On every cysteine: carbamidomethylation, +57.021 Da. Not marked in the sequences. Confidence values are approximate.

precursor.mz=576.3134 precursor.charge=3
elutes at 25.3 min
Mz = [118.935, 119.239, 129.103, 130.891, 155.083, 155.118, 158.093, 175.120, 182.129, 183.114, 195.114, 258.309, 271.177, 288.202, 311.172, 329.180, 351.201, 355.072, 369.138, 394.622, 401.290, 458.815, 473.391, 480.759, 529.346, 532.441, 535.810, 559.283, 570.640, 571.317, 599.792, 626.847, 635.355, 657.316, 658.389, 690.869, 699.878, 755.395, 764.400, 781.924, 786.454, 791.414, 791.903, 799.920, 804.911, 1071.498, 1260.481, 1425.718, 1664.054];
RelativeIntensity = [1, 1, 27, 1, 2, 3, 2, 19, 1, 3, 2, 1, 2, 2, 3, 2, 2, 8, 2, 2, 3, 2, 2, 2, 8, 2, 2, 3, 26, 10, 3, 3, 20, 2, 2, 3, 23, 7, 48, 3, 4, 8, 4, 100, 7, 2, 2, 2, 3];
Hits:
1. KAEEQAQRQEQLLR: firm, 99%
Monoisotopic mass: 1725.9122 Da | Intensity explained: 78% | Protein match: RUN and FYVE domain-containing protein 4 (RUFY4, Q6ZNE9) | Position in protein: 424-437 | Taxon: Homo sapiens
Labelled peaks:
799.92  y13++
764.40  y12++
570.64  p-NH3+++
699.88  y11++
635.36  y10++
175.12  y1+
571.32  y9++
529.35  y4+
791.41  y13-NH3++
755.40  y12-H2O++
786.45  y6+
183.11  b2-NH3+
626.85  y10-NH3++
311.17  b3-H2O+
599.79  b10++
401.29  y3+
690.87  y11-H2O++
658.39  y5+
288.20  y2+
535.81  y8++
158.09  y1-NH3+
657.32  b6+
271.18  y2-NH3+
329.18  b3+
182.13  b2-H2O+

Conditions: This one is from Homo sapiens. The protease used was trypsin. Fragment ions were generated by HCD.